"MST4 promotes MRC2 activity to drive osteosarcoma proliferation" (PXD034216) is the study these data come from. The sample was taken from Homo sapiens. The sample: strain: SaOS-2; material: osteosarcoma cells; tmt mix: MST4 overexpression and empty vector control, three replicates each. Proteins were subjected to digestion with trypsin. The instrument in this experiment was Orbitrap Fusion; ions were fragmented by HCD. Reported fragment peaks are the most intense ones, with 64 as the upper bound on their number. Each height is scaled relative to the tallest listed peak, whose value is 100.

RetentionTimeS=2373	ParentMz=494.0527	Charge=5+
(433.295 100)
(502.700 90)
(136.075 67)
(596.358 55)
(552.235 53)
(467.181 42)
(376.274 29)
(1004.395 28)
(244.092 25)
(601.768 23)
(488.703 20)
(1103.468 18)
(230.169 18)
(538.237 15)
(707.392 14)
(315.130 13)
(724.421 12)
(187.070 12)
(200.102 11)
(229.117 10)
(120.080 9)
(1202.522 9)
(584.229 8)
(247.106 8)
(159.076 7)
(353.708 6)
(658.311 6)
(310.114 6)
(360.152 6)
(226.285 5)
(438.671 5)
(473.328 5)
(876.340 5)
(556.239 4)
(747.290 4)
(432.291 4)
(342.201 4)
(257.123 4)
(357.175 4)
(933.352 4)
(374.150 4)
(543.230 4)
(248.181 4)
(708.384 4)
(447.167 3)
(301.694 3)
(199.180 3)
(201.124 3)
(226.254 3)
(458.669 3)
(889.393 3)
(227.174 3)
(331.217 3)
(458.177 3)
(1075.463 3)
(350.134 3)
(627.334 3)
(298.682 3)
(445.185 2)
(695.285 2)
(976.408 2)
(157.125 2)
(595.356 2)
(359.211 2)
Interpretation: DGHHHYEGAVVILDAGAQYGK[+229.1629] (prob. 99%)
Mods: a TMT 6/10/11-plex tag on K21; Formula: C107[13C]4H165N30[15N]O33; Monoisotopic mass: 2465.2291 Da; Precursor mass error: -0.8 ppm; Explained intensity: 86%; Backbone bonds with an ion: 14 of 20; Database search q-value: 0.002; Protein: GMP synthase [glutamine-hydrolyzing] (GMPS, P49915); Residues: 19-39; Protein's organism: Homo sapiens; Neutral mass: 2465.227 Da; Order taken from the database: D1-H3, L13-A17
Peak annotations:
| m/z | ion |
|---|---|
| 433.295 | y2 |
| 502.700 | b9^2+ |
| 136.075 | imm(Y) |
| 596.358 | y3 |
| 552.235 | b10^2+ |
| 467.181 | b8^2+ |
| 376.274 | y1 |
| 1004.395 | b9 |
| 244.092 | internal-DAG |
| 601.768 | b11^2+ |
| 1103.468 | b10 |
| 230.169 | whole tag |
| 707.392 | y4-17 |
| 315.130 | internal-DAGA |
| 724.421 | y4 |
| 187.070 | internal-EG |
| 200.102 | internal-AQ |
| 229.117 | internal-LD |
| 1202.522 | b11 |
| 584.229 | b5 |
| 159.076 | internal-EG-28 |
| 658.311 | b12^2+ |
| 310.114 | b3 |
| 438.671 | b7^2+ |
| 876.340 | b7 |
| 556.239 | a5 |
| 747.290 | b6 |
| 342.201 | internal-ILD |
| 257.123 | internal-GAQ |
| 357.175 | internal-EGAV |
| 933.352 | b8 |
| 374.150 | b6^2+ |
| 543.230 | b10-18^2+ |
| 447.167 | b4 |
| 199.180 | internal-IL-28 |
| 201.124 | internal-LD-28 |
| 227.174 | internal-IL |
| 458.177 | b8-18^2+ |
| 1075.463 | a10 |
| 350.134 | internal-YEG |
| 298.682 | y3^2+ |